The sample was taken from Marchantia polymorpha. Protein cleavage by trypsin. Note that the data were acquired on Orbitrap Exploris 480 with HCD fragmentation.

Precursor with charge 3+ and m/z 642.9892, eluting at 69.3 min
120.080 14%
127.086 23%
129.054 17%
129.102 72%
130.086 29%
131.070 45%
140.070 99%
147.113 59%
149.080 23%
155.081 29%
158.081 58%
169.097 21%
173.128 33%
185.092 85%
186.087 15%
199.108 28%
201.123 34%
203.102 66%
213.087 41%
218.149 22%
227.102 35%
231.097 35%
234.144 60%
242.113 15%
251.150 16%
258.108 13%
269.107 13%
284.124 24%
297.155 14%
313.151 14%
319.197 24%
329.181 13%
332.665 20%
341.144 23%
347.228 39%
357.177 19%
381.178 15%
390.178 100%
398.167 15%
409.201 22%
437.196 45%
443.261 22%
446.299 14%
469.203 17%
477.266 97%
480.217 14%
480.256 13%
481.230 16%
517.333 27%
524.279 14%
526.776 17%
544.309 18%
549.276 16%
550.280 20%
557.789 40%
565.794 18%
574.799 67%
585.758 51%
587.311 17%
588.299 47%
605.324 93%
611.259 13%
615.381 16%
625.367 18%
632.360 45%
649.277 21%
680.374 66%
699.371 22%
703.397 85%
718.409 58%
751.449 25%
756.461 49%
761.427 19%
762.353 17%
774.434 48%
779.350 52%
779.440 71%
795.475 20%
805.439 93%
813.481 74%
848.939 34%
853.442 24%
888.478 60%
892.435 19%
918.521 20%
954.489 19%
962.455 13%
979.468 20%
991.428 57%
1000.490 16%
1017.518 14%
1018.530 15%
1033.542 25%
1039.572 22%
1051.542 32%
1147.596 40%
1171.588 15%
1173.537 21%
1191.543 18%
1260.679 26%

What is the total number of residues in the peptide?
18 residues.

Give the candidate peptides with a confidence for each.
ETPAMHINDLSLQGTTAK - 0.99

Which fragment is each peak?
147.113 -> y1, 218.149 -> y2, 319.197 -> y3, 477.266 -> y5, 605.324 -> y6, 718.409 -> y7, 805.439 -> y8, 918.521 -> y9, 1033.542 -> y10, 1147.596 -> y11, 1260.679 -> y12, 699.371 -> y13++, 848.939 -> y16++, 231.097 -> b2, 129.102 -> y1-H2O, 130.086 -> y1-NH3, 201.123 -> y2-NH3, 587.311 -> y6-H2O, 588.299 -> y6-NH3, 213.087 -> b2-H2O, 381.178 -> b4-H2O, 649.277 -> b6-H2O, 762.353 -> b7-H2O, 991.428 -> b9-H2O, 1191.543 -> b11-H2O, 203.102 -> a2, 329.181 -> internal SLQ, 437.196 -> internal PAMH, 480.217 -> internal HIND, 550.280 -> internal PAMHI
Probably co-isolated: KTNVTVLGPENAADAVISK (3+, m/z 643.02): 234.144 -> y2, 347.228 -> y3, 443.261 -> b4, 446.299 -> y4, 517.333 -> y5, 544.309 -> b5, 632.360 -> y6, 703.397 -> y7, 756.461 -> b7, 774.434 -> y8, 813.481 -> b8, 888.478 -> y9, 1017.518 -> y10, 1039.572 -> b10, 1171.588 -> y12